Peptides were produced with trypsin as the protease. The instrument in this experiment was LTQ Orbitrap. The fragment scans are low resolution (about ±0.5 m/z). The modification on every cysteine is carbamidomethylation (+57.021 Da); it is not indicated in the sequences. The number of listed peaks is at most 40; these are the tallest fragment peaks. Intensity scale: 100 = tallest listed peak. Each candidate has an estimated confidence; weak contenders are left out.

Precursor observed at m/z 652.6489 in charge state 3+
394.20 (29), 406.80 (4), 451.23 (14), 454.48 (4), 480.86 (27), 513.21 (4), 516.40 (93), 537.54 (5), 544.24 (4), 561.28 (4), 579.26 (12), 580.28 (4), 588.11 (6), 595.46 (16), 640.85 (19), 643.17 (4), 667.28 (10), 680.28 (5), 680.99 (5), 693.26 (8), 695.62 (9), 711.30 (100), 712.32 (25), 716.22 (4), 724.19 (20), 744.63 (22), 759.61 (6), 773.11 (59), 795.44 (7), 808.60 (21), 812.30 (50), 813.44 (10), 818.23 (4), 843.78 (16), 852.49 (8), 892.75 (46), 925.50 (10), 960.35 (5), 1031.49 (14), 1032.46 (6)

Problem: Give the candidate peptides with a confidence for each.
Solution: GPPAAGGAPAAAAALTPTGS(ph)GGR
ID confidence: probable
Not ruled out: GPPAAGGAPAAAAALTPT(ph)GSGGR (unlikely)
The peaks do not settle the modification site.

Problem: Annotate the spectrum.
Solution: 513.21 = y5, 711.30 = y7, 812.30 = y8, 406.80 = y8++, 925.50 = y9, 640.85 = y14++, 394.20 = b5, 451.23 = b6, 579.26 = b8, 960.35 = b13, 480.86 = b13++, 1031.49 = b14, 516.40 = b14++, 693.26 = y7-H2O, 680.28 = y15-H2O++, 808.60 = y19-H2O++, 852.49 = y21-H3PO4++, 580.28 = b8 isotope, 712.32 = y7 isotope, 813.44 = y8 isotope, 1032.46 = b14 isotope

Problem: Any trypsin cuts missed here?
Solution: None were missed.

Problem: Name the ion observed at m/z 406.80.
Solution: Ion: y8++. m/z: 406.80. Corresponds to the last 8 residues (TPTGSGGR), charge 2+.

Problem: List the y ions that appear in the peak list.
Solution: y5, y7, y8, y9 and y14.

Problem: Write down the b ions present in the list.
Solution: b5, b6, b8, b13 and b14.